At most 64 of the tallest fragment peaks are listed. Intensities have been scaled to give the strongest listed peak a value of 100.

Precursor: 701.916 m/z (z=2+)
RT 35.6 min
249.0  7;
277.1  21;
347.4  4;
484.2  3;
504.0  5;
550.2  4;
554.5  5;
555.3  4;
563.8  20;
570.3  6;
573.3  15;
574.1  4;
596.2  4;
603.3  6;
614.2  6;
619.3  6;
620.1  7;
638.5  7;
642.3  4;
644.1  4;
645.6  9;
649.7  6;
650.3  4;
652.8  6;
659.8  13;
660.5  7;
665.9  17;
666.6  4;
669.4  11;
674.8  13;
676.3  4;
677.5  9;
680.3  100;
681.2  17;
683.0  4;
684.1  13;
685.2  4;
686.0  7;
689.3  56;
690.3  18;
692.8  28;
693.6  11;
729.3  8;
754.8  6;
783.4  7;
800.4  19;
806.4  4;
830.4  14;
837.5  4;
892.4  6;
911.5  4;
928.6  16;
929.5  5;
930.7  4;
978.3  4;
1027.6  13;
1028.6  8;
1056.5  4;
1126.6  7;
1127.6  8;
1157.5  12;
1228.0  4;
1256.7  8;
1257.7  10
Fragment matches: 277.1 b2; 563.8 y10++; 573.3 y5; 574.1 y5 isotope; 603.3 b5; 645.6 y11++; 692.8 prec-H2O++; 729.3 y6; 783.4 y7-NH3; 800.4 y7; 830.4 b7; 911.5 y8-NH3; 928.6 y8; 929.5 y8 isotope; 1027.6 y9; 1028.6 y9 isotope; 1056.5 b9; 1126.6 y10; 1157.5 b10; 1256.7 b11
Sequence: LYVVQARPETVK (0.99)
Modified residues: none
Formula: C64H107N17O18
Explained intensity: 34%
Bond coverage: 10 of 11
Observed mass: 1401.817 Da

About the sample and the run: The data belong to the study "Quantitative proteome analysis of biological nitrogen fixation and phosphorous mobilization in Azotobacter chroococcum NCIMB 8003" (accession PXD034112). Recorded for this sample: organism: Azotobacter chroococcum; strain: NCIMB 8003; material: cells. The digest was prepared with trypsin. Measured on Orbitrap Fusion (CID). Fragment masses are of low resolution, good to about 0.5 m/z.